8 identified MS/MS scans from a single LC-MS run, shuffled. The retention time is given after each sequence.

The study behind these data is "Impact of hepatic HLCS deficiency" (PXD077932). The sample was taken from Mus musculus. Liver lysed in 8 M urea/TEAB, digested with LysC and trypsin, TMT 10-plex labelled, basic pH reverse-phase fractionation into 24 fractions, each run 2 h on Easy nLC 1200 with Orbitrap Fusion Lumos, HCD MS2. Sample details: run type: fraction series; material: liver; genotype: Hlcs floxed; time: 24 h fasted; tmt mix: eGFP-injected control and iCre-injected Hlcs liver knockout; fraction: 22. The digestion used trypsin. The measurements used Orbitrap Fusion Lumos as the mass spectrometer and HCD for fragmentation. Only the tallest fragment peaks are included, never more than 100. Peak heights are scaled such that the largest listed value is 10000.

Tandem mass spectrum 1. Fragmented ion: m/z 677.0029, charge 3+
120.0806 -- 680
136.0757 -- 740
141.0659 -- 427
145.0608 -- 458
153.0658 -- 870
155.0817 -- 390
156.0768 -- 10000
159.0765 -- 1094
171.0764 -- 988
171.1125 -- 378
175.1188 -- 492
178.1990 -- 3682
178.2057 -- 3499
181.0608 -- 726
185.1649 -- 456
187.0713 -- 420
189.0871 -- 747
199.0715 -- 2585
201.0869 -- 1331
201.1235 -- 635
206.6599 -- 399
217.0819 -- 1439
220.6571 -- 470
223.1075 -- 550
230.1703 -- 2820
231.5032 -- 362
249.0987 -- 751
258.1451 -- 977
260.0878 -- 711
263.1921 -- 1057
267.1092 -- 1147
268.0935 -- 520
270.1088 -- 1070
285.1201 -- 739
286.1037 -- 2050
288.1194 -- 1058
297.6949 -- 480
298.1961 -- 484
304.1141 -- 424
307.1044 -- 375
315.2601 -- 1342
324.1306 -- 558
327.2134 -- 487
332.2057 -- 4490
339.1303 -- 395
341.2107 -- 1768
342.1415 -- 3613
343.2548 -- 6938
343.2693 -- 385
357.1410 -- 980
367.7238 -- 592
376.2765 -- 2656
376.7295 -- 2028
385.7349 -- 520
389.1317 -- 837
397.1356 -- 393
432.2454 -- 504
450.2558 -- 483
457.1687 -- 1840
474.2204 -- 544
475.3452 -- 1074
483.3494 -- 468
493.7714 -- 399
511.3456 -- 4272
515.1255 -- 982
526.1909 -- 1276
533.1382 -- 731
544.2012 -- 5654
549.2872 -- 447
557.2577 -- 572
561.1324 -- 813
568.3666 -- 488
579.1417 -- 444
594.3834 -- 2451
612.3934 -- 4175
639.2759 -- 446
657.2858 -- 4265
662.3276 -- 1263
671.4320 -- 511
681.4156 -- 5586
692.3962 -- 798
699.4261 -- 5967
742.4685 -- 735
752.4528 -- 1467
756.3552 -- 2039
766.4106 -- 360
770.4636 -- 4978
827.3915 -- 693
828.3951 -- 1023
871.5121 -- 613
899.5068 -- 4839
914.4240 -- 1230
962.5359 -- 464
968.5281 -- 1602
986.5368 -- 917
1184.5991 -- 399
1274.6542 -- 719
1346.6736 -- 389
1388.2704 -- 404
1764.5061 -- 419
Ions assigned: 141.0659 -> internal SA-H2O, 156.0768 -> y1+, 159.0765 -> internal SA, 171.0764 -> internal TS-H2O, 171.1125 -> internal AV, 187.0713 -> internal GE, 189.0871 -> internal TS, 199.0715 -> internal ES-H2O, 201.0869 -> internal AE, 201.1235 -> internal IS, 217.0819 -> internal ES, 230.1703 -> whole tag, 258.1451 -> internal SAV, 260.0878 -> internal SDG, 267.1092 -> y2-H2O+, 270.1088 -> internal SAE-H2O, 285.1201 -> y2+, 286.1037 -> internal SES-H2O, 288.1194 -> internal SAE, 304.1141 -> internal SES, 315.2601 -> a1+, 324.1306 -> y3-H2O+, 342.1415 -> y3+, 343.2548 -> b1+, 389.1317 -> internal SDGE, 457.1687 -> y4+, 483.3494 -> a3+, 511.3456 -> b3+, 526.1909 -> y5-H2O+, 544.2012 -> y5+, 557.2577 -> internal PATSAE, 594.3834 -> b4-H2O+, 612.3934 -> b4+, 639.2759 -> y6-H2O+, 657.2858 -> y6+, 671.4320 -> a5+, 681.4156 -> b5-H2O+, 699.4261 -> b5+, 742.4685 -> a6+, 752.4528 -> b6-H2O+, 756.3552 -> y7+, 770.4636 -> b6+, 827.3915 -> y8+, 871.5121 -> a7+, 899.5068 -> b7+, 914.4240 -> y9+, 968.5281 -> b8-H2O+, 986.5368 -> b8+, 1184.5991 -> b10-H2O+
Peptide call: [TMT6plex]-LPATSAESESAVISDGEH (99%)
tR = 53.9 min

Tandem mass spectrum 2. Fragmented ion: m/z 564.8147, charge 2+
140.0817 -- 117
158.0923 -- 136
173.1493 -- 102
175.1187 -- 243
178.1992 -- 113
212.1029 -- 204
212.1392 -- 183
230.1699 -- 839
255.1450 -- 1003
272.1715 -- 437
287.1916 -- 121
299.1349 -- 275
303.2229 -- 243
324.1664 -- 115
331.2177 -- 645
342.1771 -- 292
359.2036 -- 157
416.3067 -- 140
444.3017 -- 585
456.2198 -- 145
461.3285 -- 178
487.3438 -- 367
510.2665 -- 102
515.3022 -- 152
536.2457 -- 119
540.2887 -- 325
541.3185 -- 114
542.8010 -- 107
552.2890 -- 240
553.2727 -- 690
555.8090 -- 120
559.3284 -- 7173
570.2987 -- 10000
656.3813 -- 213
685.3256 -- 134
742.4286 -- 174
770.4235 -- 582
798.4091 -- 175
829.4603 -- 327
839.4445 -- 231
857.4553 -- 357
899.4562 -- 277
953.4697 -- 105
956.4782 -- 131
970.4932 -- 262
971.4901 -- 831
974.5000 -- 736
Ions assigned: 158.0923 -> y1-NH3+, 175.1187 -> y1+, 212.1029 -> internal PN, 230.1699 -> whole tag, 255.1450 -> y2-NH3+, 272.1715 -> y2+, 299.1349 -> internal PNS, 303.2229 -> a1+, 331.2177 -> b1+, 342.1771 -> y3-NH3+, 359.2036 -> y3+, 416.3067 -> a2+, 444.3017 -> b2+, 456.2198 -> y4-NH3+, 541.3185 -> b3-H2O+, 552.2890 -> y5-H2O+, 553.2727 -> y5-NH3+, 555.8090 -> parent-H2O++, 559.3284 -> b3+, 570.2987 -> y5+, 656.3813 -> b4+, 685.3256 -> y6+, 742.4286 -> a5+, 770.4235 -> b5+, 798.4091 -> y7+, 829.4603 -> a6+, 839.4445 -> b6-H2O+, 857.4553 -> b6+
Peptide call: [TMT6plex]-TLDPNSPR (99%)
tR = 27.6 min

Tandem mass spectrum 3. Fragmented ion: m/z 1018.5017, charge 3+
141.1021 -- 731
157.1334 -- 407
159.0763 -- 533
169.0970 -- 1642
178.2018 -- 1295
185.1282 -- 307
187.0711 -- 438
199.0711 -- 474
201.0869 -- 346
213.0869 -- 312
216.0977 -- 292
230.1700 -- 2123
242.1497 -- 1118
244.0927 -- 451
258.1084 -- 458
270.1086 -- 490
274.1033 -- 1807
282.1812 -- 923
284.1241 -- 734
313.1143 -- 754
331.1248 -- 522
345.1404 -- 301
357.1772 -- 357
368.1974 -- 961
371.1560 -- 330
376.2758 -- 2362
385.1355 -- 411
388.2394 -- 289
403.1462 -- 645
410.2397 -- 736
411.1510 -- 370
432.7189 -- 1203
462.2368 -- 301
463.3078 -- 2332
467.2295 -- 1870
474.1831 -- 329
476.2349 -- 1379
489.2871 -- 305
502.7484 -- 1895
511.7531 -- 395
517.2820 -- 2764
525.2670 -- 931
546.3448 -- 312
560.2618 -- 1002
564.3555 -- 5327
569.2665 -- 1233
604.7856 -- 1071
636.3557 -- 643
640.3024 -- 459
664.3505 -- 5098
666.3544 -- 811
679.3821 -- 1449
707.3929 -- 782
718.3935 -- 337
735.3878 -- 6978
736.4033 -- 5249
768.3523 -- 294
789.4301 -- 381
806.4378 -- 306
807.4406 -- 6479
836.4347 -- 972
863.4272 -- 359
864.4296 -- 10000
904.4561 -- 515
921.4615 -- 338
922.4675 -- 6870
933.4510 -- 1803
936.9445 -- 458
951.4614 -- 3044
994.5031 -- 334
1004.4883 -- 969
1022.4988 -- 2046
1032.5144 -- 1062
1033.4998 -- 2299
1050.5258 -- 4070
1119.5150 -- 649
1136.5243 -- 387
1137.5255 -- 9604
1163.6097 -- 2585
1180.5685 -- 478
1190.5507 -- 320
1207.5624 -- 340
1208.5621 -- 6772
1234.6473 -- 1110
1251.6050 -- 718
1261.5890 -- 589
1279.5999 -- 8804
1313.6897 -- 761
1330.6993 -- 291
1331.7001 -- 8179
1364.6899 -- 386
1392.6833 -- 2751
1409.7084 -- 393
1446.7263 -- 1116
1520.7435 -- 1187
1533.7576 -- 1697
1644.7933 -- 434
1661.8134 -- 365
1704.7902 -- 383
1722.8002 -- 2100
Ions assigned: 141.1021 -> internal PA-CO, 157.1334 -> internal AL-CO, 159.0763 -> internal SA, 169.0970 -> internal PA, 185.1282 -> internal AL, 187.0711 -> internal AD, 201.0869 -> internal AE, 213.0869 -> internal DP, 216.0977 -> internal QS, 230.1700 -> whole tag, 242.1497 -> internal LQ, 244.0927 -> internal QD, 258.1084 -> internal ADA, 274.1033 -> internal SAD, 282.1812 -> internal PAL, 284.1241 -> internal DPA, 313.1143 -> internal QSD-H2O, 331.1248 -> internal QSD, 345.1404 -> internal SADA, 357.1772 -> internal LQD, 371.1560 -> internal SDPA, 376.2758 -> y1+, 388.2394 -> b2+, 403.1462 -> internal ESAD, 410.2397 -> internal PALQ, 463.3078 -> y2+, 489.2871 -> a3+, 517.2820 -> b3+, 525.2670 -> internal PALQD, 546.3448 -> y3-H2O+, 564.3555 -> y3+, 636.3557 -> a4+, 664.3505 -> b4+, 666.3544 -> y11++, 679.3821 -> y4+, 707.3929 -> a5+, 718.3935 -> y5-H2O+, 735.3878 -> b5+, 736.4033 -> y5+, 789.4301 -> y6-H2O+, 807.4406 -> y6+, 836.4347 -> a6+, 864.4296 -> b6+, 904.4561 -> y7-H2O+, 922.4675 -> y7+, 933.4510 -> b7-H2O+, 951.4614 -> b7+, 994.5031 -> a8+, 1004.4883 -> b8-H2O+, 1022.4988 -> b8+, 1032.5144 -> y8-H2O+, 1033.4998 -> y8-NH3+, 1050.5258 -> y8+, 1119.5150 -> b9-H2O+, 1137.5255 -> b9+, 1163.6097 -> y9+, 1180.5685 -> a10+, 1190.5507 -> b10-H2O+, 1208.5621 -> b10+, 1234.6473 -> y10+, 1251.6050 -> a11+, 1261.5890 -> b11-H2O+, 1279.5999 -> b11+, 1313.6897 -> y11-H2O+, 1331.7001 -> y11+, 1364.6899 -> a12+, 1392.6833 -> b12+, 1446.7263 -> y12+, 1520.7435 -> b13+, 1533.7576 -> y13+, 1644.7933 -> y14-NH3+, 1661.8134 -> y14+, 1704.7902 -> b15-H2O+, 1722.8002 -> b15+
Peptide call: [TMT6plex]-GTEFAESADAALQSDPALQDAGDTSK[TMT6plex] (99%)
tR = 62.9 min

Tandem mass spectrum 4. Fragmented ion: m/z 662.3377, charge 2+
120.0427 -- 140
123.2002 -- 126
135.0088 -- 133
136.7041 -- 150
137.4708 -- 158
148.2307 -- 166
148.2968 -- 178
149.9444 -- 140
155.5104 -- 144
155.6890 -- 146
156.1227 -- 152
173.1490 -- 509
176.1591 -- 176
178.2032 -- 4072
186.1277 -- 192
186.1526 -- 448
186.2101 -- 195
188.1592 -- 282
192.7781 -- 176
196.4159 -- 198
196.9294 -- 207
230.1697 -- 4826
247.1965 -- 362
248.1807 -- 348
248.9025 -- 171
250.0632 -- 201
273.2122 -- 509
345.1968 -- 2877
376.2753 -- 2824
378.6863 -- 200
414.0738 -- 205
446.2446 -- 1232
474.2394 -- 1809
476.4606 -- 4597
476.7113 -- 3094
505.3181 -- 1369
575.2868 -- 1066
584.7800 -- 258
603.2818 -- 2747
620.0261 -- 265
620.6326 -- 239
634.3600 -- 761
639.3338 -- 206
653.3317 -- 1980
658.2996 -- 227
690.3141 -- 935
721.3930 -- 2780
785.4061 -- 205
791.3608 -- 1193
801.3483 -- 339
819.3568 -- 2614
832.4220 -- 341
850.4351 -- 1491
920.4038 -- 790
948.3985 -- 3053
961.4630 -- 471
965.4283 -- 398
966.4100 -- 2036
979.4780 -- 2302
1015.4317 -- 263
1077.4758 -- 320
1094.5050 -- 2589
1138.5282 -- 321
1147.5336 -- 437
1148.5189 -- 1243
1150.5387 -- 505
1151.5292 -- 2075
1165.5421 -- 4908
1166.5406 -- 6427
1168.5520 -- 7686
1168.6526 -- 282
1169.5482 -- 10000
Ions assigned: 230.1697 -> whole tag, 345.1968 -> b1+, 376.2753 -> y1+, 446.2446 -> a2+, 474.2394 -> b2+, 505.3181 -> y2+, 575.2868 -> a3+, 603.2818 -> b3+, 634.3600 -> y3+, 653.3317 -> parent-H2O++, 690.3141 -> b4+, 721.3930 -> y4+, 791.3608 -> a5+, 801.3483 -> b5-H2O+, 819.3568 -> b5+, 832.4220 -> y5-H2O+, 850.4351 -> y5+, 920.4038 -> a6+, 948.3985 -> b6+, 961.4630 -> y6-H2O+, 979.4780 -> y6+
Peptide call: [TMT6plex]-DEESEEK[TMT6plex] (99%)
tR = 21.4 min

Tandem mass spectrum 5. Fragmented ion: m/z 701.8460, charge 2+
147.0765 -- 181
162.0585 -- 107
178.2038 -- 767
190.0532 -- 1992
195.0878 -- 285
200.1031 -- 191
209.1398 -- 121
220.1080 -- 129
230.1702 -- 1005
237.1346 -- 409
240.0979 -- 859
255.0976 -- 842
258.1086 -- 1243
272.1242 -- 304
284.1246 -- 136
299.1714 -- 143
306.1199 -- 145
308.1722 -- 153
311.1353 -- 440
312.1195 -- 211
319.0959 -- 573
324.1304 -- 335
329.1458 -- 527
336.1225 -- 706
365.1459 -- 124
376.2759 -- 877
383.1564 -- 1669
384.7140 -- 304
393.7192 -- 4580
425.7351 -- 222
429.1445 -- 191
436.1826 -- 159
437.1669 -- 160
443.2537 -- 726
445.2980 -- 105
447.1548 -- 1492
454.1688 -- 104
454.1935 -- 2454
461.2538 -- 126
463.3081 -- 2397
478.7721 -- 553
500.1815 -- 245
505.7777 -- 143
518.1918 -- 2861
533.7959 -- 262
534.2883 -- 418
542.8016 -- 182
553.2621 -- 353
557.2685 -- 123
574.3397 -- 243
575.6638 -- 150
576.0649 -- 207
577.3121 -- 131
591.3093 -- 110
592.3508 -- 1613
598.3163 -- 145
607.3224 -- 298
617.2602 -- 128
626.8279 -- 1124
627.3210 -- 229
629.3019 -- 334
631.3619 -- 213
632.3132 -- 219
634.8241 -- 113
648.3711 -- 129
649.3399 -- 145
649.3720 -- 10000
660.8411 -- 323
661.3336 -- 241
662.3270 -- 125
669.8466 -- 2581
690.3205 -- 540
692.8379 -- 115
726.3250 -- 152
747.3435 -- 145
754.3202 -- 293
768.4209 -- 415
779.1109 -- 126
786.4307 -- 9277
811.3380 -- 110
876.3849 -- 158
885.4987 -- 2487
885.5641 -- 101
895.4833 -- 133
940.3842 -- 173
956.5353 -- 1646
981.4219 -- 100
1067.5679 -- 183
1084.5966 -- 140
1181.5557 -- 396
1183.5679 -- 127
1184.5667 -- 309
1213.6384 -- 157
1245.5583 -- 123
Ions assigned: 162.0585 -> a1+, 190.0532 -> b1+, 195.0878 -> internal HG, 200.1031 -> internal QA, 209.1398 -> internal VH-CO, 230.1702 -> whole tag, 237.1346 -> internal VH, 240.0979 -> internal EQ-H2O, 255.0976 -> b2-CH4SO+, 258.1086 -> internal EQ, 299.1714 -> internal QAV, 306.1199 -> internal HGE-H2O, 308.1722 -> internal AVH, 311.1353 -> internal EQA-H2O, 319.0959 -> b2+, 324.1304 -> internal HGE, 329.1458 -> internal EQA, 376.2759 -> y1+, 383.1564 -> b3-CH4SO+, 384.7140 -> y5-H2O++, 393.7192 -> y5++, 429.1445 -> b3-H2O+, 443.2537 -> y6++, 445.2980 -> y2-H2O+, 447.1548 -> b3+, 454.1935 -> b4-CH4SO+, 463.3081 -> y2+, 478.7721 -> y7++, 500.1815 -> b4-H2O+, 518.1918 -> b4+, 533.7959 -> y8-H2O++, 534.2883 -> y8-NH3++, 542.8016 -> y8++, 553.2621 -> b5-CH4SO+, 574.3397 -> y3-H2O+, 592.3508 -> y3+, 598.3163 -> y9-H2O++, 607.3224 -> y9++, 617.2602 -> b5+, 631.3619 -> y4-H2O+, 649.3720 -> y4+, 669.8466 -> parent-CH4SO++, 690.3205 -> b6-CH4SO+, 692.8379 -> parent-H2O++, 726.3250 -> a6+, 747.3435 -> b7-CH4SO+, 754.3202 -> b6+, 768.4209 -> y5-H2O+, 786.4307 -> y5+, 811.3380 -> b7+, 876.3849 -> b8-CH4SO+, 885.4987 -> y6+, 940.3842 -> b8+, 956.5353 -> y7+, 1067.5679 -> y8-NH3+, 1084.5966 -> y8+, 1213.6384 -> y9+
Peptide call: [Acetyl]-M[Oxidation]EQAVHGESK[TMT6plex] (99%)
tR = 20.7 min

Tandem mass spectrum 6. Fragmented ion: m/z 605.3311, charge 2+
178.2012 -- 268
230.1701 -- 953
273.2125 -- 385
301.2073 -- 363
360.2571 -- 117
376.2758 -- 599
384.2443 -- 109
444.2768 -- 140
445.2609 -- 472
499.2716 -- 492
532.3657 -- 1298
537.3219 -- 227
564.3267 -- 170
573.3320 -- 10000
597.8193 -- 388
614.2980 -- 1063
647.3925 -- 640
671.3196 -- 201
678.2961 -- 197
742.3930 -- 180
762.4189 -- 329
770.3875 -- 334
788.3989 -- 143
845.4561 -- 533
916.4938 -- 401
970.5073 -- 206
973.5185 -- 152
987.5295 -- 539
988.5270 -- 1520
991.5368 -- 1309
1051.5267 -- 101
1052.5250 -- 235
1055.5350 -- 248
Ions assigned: 230.1701 -> whole tag, 273.2125 -> a1+, 301.2073 -> b1+, 376.2758 -> y1+, 384.2443 -> b2-CH4SO+, 499.2716 -> b3-CH4SO+, 532.3657 -> y3+, 573.3320 -> parent-CH4SO++, 614.2980 -> b4-CH4SO+, 647.3925 -> y4+, 671.3196 -> b5-CH4SO+, 678.2961 -> b4+, 762.4189 -> y5+, 770.3875 -> b6-CH4SO+, 845.4561 -> y6-CH4SO+
Peptide call: [TMT6plex]-AM[Oxidation]DDGVK[TMT6plex] (99%)
tR = 25.8 min

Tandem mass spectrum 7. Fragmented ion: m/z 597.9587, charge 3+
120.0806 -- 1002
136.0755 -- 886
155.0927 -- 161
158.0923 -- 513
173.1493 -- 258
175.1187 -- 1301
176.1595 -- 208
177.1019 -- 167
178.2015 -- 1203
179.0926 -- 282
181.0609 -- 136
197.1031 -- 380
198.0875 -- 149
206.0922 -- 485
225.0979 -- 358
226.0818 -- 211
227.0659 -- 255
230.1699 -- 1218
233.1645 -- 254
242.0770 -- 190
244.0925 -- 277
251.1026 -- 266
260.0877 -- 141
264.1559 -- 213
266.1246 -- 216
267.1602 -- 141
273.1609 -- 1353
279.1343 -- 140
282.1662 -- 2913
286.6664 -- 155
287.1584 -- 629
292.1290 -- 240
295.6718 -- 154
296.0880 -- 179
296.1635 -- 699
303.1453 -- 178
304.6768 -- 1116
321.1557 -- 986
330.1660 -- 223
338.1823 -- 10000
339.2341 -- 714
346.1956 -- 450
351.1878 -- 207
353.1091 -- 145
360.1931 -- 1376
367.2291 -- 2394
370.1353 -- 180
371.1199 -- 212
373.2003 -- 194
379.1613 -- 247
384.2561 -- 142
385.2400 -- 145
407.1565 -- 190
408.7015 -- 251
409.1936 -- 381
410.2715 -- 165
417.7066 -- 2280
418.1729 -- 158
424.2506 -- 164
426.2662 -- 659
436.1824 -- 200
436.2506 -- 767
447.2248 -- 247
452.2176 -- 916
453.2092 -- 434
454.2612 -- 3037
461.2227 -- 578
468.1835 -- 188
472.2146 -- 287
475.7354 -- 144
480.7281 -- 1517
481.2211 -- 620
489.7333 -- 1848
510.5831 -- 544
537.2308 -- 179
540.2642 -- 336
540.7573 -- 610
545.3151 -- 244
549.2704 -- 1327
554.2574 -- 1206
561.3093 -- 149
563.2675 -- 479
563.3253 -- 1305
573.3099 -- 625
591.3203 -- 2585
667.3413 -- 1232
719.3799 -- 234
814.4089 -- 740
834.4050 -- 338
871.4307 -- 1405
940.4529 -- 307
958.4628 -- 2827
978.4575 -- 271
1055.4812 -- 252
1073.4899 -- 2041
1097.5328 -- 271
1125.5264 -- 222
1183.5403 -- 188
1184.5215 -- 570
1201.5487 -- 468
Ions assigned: 120.0806 -> imm. F, 136.0755 -> imm. Y, 158.0923 -> y1-NH3+, 175.1187 -> y1+, 197.1031 -> internal SH-CO, 225.0979 -> internal SH, 230.1699 -> whole tag, 242.0770 -> internal DSG-H2O, 244.0925 -> internal QD, 260.0877 -> internal DSG, 266.1246 -> internal HQ, 287.1584 -> b3-H2O++, 292.1290 -> internal SGF, 296.1635 -> b3++, 321.1557 -> y2-NH3+, 330.1660 -> internal ITD, 338.1823 -> y2+, 339.2341 -> a1+, 351.1878 -> b4-H2O++, 360.1931 -> b4++, 367.2291 -> b1+, 407.1565 -> internal DSGF, 408.7015 -> b5-H2O++, 409.1936 -> b5-NH3++, 417.7066 -> b5++, 426.2662 -> a2+, 436.1824 -> y3-NH3+, 436.2506 -> b2-H2O+, 452.2176 -> b6-H2O++, 453.2092 -> y3+, 454.2612 -> b2+, 461.2227 -> b6++, 468.1835 -> internal SHQD, 480.7281 -> b7-H2O++, 481.2211 -> b7-NH3++, 489.7333 -> b7++, 537.2308 -> y4-NH3+, 554.2574 -> y4+, 563.2675 -> b8++, 563.3253 -> a3+, 573.3099 -> b3-H2O+, 591.3203 -> b3+, 667.3413 -> y5+, 719.3799 -> b4+, 814.4089 -> y6+, 834.4050 -> b5+, 871.4307 -> y7+, 940.4529 -> y8-H2O+, 958.4628 -> y8+, 978.4575 -> b7+, 1055.4812 -> y9-H2O+, 1073.4899 -> y9+, 1097.5328 -> a8+, 1125.5264 -> b8+, 1183.5403 -> y10-H2O+, 1184.5215 -> y10-NH3+, 1201.5487 -> y10+
Peptide call: [TMT6plex]-HSHQDSGFITDYR (99%)
tR = 31.3 min

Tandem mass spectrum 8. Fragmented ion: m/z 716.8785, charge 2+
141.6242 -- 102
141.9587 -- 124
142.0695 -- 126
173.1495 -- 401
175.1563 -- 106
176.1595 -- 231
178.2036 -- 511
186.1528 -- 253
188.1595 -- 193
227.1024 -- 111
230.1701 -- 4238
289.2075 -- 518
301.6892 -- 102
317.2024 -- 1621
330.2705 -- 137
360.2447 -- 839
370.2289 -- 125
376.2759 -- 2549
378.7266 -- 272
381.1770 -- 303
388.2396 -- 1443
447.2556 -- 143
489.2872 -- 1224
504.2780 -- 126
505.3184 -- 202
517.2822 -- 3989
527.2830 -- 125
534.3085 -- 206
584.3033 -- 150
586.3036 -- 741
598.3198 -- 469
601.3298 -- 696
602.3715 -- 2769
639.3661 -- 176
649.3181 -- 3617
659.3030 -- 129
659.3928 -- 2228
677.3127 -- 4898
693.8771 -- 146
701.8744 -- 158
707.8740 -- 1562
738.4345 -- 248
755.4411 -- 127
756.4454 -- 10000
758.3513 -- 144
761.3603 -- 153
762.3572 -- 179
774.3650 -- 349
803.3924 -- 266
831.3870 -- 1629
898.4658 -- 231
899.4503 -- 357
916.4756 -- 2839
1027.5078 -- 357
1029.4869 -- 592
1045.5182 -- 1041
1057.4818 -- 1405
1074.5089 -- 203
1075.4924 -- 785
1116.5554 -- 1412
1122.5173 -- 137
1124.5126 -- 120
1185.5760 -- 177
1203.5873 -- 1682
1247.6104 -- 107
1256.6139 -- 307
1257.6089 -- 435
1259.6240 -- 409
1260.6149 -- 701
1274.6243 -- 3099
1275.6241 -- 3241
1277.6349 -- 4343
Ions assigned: 227.1024 -> internal PE, 230.1701 -> whole tag, 289.2075 -> a1+, 317.2024 -> b1+, 360.2447 -> a2+, 370.2289 -> b2-H2O+, 376.2759 -> y1+, 378.7266 -> y5++, 381.1770 -> internal PGPE, 388.2396 -> b2+, 489.2872 -> a3+, 505.3184 -> y2+, 517.2822 -> b3+, 602.3715 -> y3+, 649.3181 -> a4+, 659.3030 -> b4-H2O+, 659.3928 -> y4+, 677.3127 -> b4+, 707.8740 -> parent-H2O++, 738.4345 -> y5-H2O+, 756.4454 -> y5+, 774.3650 -> b5+, 803.3924 -> a6+, 831.3870 -> b6+, 898.4658 -> y6-H2O+, 899.4503 -> y6-NH3+, 916.4756 -> y6+, 1027.5078 -> y7-H2O+, 1029.4869 -> a8+, 1045.5182 -> y7+, 1057.4818 -> b8+, 1116.5554 -> y8+
Peptide call: [TMT6plex]-SAEC[Carbamidomethyl]PGPEK[TMT6plex] (99%)
tR = 26.8 min